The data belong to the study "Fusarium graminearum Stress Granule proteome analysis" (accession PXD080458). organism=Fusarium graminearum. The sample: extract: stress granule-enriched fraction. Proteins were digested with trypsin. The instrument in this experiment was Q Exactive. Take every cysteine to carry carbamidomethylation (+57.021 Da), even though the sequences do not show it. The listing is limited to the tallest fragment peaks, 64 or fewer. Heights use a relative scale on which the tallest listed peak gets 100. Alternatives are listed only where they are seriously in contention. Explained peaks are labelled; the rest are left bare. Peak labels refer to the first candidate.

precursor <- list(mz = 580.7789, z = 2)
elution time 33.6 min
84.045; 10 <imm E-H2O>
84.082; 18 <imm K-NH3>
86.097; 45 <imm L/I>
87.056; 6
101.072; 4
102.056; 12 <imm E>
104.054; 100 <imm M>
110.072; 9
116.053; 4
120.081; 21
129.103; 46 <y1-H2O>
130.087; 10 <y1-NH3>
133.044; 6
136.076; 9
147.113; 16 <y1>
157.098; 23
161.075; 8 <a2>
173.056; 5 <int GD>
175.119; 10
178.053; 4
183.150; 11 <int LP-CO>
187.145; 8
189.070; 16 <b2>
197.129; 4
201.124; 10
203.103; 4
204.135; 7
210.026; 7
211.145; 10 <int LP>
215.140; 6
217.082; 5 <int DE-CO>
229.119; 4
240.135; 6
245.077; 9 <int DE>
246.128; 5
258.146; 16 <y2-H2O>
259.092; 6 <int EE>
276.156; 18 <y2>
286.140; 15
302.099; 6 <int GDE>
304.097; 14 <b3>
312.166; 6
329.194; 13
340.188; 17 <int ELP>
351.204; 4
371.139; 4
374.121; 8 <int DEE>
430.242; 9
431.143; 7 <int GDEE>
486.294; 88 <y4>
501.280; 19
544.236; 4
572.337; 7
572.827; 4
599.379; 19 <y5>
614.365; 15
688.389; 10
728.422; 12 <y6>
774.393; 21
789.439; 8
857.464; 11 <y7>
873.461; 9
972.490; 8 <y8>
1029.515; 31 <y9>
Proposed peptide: MGDEELPIEK
Match confidence: 99%
PTMs: none | Formula: C49H81N11O19S | Theoretical neutral mass: 1159.5431 Da | Explained intensity: 66% | Bonds covered: 8 of 9 | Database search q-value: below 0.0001 | Order not shown by the fragments: P7-I8